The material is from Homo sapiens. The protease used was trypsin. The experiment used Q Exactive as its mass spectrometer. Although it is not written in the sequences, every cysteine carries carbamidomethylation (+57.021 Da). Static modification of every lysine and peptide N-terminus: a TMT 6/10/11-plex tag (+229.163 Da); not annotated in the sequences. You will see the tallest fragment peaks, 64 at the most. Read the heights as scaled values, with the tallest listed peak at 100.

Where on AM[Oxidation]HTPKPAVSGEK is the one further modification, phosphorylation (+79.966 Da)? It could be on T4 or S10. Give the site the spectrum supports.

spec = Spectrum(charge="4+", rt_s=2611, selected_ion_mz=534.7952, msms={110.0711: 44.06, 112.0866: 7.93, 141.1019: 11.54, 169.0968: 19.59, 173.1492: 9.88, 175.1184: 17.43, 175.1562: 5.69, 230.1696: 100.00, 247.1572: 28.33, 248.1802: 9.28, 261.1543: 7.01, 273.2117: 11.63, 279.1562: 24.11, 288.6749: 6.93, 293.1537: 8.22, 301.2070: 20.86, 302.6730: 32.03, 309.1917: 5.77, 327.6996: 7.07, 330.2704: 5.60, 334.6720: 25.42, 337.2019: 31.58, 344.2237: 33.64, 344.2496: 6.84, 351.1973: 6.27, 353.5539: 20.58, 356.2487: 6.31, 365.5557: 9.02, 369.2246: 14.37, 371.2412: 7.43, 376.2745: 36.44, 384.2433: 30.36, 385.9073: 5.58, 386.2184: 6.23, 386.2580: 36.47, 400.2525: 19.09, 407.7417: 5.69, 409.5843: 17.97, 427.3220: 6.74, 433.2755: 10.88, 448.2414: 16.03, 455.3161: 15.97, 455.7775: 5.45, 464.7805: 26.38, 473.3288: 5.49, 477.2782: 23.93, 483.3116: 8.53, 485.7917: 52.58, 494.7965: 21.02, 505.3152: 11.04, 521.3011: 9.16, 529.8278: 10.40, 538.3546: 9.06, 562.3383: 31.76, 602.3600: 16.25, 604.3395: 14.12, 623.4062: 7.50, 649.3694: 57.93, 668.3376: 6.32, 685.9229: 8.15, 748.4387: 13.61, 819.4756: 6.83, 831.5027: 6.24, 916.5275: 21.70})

The assignment to T4 agrees with y4 at 649.3694, y5 at 748.4387 and y7 at 916.5275, while the assignment to S10 does not. site: T4 | peptide: AM[Oxidation]HT[Phospho]PKPAVSGEK.

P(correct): 99%
Ions assigned: 110.07 = imm H, 230.17 = intact tag, 273.21 = a1, 293.15 = b3^2, 301.21 = b1, 334.67 = b4-98^2, 376.27 = y1, 384.24 = b2-64, 448.24 = b2, 505.32 = y2, 521.30 = b3-64, 562.34 = y3, 623.41 = int. PKPA, 649.37 = y4, 668.34 = b4-98, 685.92 = y9^2, 748.44 = y5, 819.48 = y6, 916.53 = y7